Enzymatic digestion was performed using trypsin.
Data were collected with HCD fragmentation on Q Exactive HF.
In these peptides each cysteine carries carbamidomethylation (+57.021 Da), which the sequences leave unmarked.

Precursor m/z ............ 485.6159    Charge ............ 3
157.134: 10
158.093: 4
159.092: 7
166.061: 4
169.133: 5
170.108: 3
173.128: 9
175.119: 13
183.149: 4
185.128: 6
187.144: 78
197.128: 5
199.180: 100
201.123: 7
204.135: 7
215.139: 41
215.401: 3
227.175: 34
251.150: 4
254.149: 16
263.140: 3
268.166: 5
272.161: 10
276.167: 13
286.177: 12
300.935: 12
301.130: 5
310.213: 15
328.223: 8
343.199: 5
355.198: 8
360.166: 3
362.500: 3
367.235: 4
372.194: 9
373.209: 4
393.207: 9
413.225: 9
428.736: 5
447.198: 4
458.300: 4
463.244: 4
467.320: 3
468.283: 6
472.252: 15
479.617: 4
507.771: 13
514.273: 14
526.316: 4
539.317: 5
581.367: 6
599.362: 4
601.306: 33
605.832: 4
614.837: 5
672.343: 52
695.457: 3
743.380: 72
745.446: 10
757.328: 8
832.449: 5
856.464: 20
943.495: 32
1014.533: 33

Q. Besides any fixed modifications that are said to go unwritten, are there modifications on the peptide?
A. Negative.

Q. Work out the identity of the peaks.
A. int(LA-CO) at 157.134, y1-NH3 at 158.093, int(SL-CO) at 173.128, y1 at 175.119, int(LA) at 185.128, int(LT-CO) at 187.144, int(LT-H2O) at 197.128, a2 at 199.180, int(SL) at 201.123, int(LT) at 215.139, b2 at 227.175, int(LAS-H2O) at 254.149, int(TLA-H2O) at 268.166, int(LAS) at 272.161, y2 at 276.167, int(TLA) at 286.177, b3-H2O at 310.213, b3 at 328.223, int(ASLA) at 343.199, y7²⁺ at 372.194, int(TLAS) at 373.209, y3 at 413.225, y8²⁺ at 428.736, y9-H2O²⁺ at 463.244, y9²⁺ at 472.252, precursor-H2O³⁺ at 479.617, y10²⁺ at 507.771, y4 at 514.273, b6-H2O at 581.367, y5 at 601.306, y12-H2O²⁺ at 605.832, y12²⁺ at 614.837, y6 at 672.343, y7 at 743.380, y8 at 856.464, y9 at 943.495, y10 at 1014.533

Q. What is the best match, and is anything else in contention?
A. LLTLASLAASTHTR (near certain, 99%)

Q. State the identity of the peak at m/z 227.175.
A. The ion b2 gives the peak at m/z 227.175; it corresponds to the first 2 residues (LL), charge 1+.

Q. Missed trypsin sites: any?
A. None were missed.